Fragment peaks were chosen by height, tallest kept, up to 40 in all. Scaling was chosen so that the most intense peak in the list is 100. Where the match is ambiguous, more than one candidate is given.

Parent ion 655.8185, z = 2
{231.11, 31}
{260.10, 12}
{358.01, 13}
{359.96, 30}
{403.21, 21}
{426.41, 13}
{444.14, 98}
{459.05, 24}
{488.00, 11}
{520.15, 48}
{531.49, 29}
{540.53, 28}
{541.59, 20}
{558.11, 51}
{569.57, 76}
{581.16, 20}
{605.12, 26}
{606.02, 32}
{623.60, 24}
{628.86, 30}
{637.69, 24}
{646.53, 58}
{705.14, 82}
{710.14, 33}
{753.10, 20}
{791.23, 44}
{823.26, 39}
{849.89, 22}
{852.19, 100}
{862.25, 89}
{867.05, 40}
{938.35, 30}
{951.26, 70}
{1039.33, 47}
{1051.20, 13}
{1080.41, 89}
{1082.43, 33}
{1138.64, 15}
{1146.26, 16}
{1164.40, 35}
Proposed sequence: TEEVM[Oxidation]FNPSLK
Confidence: 0.99
PTMs: oxidation on M5 | Share of listed intensity explained: 57% | Bonds covered: 9 of 10 | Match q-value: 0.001 | Neutral mass: 1309.622 Da | Order not shown by the fragments: P8-S9
Interpreted peaks: b2 231.11; y2 260.10; b3 359.96; y7++ 426.41; y4 444.14; b4 459.05; y9++ 540.53; y5 558.11; y10++ 605.12; b5 606.02; precursor-H2O++ 646.53; y6 705.14; b6 753.10; y7 852.19; b7 867.05; y8 951.26; b9 1051.20; y9 1080.41; b10-H2O 1146.26; b10 1164.40

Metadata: Protease for the digest: trypsin. The instrument in this experiment was Orbitrap Fusion Lumos; ions were fragmented by CID. Expect fragment mass errors of up to 0.5 m/z.